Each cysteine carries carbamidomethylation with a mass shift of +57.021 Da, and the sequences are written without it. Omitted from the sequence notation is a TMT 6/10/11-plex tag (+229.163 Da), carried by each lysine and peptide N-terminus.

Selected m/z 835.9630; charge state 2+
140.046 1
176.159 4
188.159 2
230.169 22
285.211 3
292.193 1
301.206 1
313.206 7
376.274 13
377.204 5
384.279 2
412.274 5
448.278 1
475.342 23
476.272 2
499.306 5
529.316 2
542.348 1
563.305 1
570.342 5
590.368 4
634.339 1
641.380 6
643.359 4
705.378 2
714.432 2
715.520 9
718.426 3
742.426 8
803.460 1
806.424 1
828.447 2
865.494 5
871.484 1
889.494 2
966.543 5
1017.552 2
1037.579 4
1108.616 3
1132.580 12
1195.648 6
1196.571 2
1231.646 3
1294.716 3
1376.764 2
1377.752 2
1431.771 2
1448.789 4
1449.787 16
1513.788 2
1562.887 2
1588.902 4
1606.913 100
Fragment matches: 475.342 is y2, 230.169 is tag ion, 376.274 is y1, 1132.580 is b9-CH4SO, 742.426 is b6-CH4SO, 641.380 is b5-CH4SO, 1195.648 is y9, 570.342 is b4-CH4SO, 412.274 is b2-CH4SO, 966.543 is y6, 377.204 is b1, 865.494 is y5, 499.306 is b3-CH4SO, 1037.579 is y7, 590.368 is y3, 718.426 is y4, 1108.616 is y8, 1294.716 is y10, 1231.646 is b10-CH4SO, 1017.552 is b8-CH4SO, 889.494 is b7-CH4SO, 476.272 is b2, 1196.571 is b9, 705.378 is b5, 563.305 is b3, 634.339 is b4, 806.424 is b6, 448.278 is a2
Proposed sequence: M[+15.9949]VSAATFQDVK
Confidence in the match: very strong, 99%
Other contenders: none close
Modified residues: oxidation on M1; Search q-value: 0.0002; From protein: ADF-H domain-containing protein (NEMVEDRAFT_v1g236923, A7S4X7); Residues: 99-109; Observed mass: 1669.911 Da

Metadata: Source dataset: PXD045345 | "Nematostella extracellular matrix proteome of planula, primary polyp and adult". Sample organism: Nematostella vectensis. Sample conditions: material: decellularized mesoglea (extracellular matrix). Digested with trypsin. Measured on Q Exactive.